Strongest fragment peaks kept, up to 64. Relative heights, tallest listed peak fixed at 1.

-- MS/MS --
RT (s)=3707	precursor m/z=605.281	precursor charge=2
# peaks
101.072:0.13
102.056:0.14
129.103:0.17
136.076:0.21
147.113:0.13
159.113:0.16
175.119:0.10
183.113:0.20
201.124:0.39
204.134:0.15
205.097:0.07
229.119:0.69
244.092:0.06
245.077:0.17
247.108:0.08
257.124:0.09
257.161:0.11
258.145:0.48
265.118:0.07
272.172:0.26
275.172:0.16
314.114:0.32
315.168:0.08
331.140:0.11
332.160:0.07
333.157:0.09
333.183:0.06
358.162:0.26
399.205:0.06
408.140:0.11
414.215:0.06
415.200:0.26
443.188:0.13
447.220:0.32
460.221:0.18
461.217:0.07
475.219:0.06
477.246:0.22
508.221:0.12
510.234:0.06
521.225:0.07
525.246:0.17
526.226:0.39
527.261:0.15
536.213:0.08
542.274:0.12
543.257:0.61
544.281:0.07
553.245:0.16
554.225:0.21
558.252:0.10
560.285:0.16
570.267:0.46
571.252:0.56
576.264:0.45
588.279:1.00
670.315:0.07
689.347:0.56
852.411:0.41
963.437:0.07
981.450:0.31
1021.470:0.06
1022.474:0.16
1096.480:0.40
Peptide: LDEYLENEGK (fairly confident, 90%)
Mods: none; Formula: C52H80N12O21; Bonds covered: 8 of 9; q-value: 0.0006; Observed mass: 1208.547 Da; Residues whose order the peaks leave open: N7-E8
Identified fragments: [(102.06, "immonium E"), (129.10, "y1-H2O"), (136.08, "immonium Y"), (147.11, "y1"), (201.12, "a2"), (204.13, "y2"), (229.12, "b2"), (315.17, "y3-H2O"), (358.16, "b3"), (408.14, "DEY internal"), (447.22, "y4"), (521.23, "b4"), (558.25, "y5-H2O"), (576.26, "y5"), (689.35, "y6"), (852.41, "y7"), (963.44, "y8-H2O"), (981.45, "y8"), (1096.48, "y9")]

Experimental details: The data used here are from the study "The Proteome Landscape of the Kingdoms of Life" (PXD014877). Experimental condition: organism: Gallus gallus; fraction: high-pH fraction 7. Digested with trypsin. The fragmentation method was HCD, and the measurements were made on Q Exactive.